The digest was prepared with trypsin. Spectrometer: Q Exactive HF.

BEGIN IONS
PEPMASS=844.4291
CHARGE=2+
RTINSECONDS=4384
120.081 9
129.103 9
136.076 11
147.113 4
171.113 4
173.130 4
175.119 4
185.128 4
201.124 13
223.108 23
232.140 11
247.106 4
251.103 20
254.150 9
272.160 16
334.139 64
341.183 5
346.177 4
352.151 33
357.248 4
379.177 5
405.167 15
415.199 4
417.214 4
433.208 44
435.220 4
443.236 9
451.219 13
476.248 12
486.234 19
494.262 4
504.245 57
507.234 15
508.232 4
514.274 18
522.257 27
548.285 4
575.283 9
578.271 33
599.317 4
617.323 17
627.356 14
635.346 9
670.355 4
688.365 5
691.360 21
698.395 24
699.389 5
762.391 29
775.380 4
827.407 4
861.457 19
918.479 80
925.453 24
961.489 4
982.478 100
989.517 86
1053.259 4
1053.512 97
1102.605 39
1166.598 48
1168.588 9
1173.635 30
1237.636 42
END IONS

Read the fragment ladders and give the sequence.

The precursor ion (m/z 844.4291, charge 2+) has a neutral mass of 1686.844 Da.

y series, read from the C-terminus, beginning at water plus a proton (19.018):
y1 175.119: +156.101 = R
y2 232.140: +57.021 = G
y3 379.177: +147.037 = M(+15.99)
y4 507.234: +128.057 = Q
y5 578.271: +71.037 = A
y6 691.360: +113.089 = L/I
y7 762.391: +71.031 = A
y8 925.453: +163.062 = Y
y9 982.478: +57.025 = G
y10 1053.512: +71.034 = A
y11 1166.598: +113.086 = L/I
y12 1237.636: +71.038 = A
The last y ion falls 450.21 short of MH+, which corresponds to unidentified residues

The b series goes from the N-terminus, and its starting value is a proton (1.007):
b2 251.103: +250.096 = possibly S + Y
b3 352.151: +101.048 = T
b4 451.219: +99.068 = V
b5 522.257: +71.038 = A
b6 635.346: +113.089 = L/I

Result: <250.096>TVALAGYALAQM[+15.9949]GR, incomplete where a mass is shown. L is written for L/I.

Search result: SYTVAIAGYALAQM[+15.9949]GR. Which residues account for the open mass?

- SY: calculated 250.095, observed 250.096
The peptide's calculated mass is 1686.840 Da.

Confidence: secure, 99%
Matched peaks:
- y1, 175.119
- y2, 232.140
- y3, 379.177
- y4, 507.234
- y5, 578.271
- y6, 691.360
- y7, 762.391
- y8, 925.453
- y9, 982.478
- y10, 1053.512
- y11, 1166.598
- y12, 1237.636
- b2, 251.103
- b3, 352.151
- b4, 451.219
- b5, 522.257
- b6, 635.346
- y4-CH4SO, 443.236
- y5-CH4SO, 514.274
- y6-CH4SO, 627.356
- y7-CH4SO, 698.395
- y8-CH4SO, 861.457
- y9-CH4SO, 918.479
- y10-CH4SO, 989.517
- y11-CH4SO, 1102.605
- y12-CH4SO, 1173.635
- b3-H2O, 334.139
- b4-H2O, 433.208
- b5-H2O, 504.245
- b6-H2O, 617.323
- b7-H2O, 688.365
- a2, 223.108
- a5, 494.262
- internal-VA, 171.113
- internal-TV-CO, 173.130
- internal-AI, 185.128
- internal-TV, 201.124
- internal-TVA-H2O, 254.150
- internal-TVA, 272.160
- immonium Y, 136.076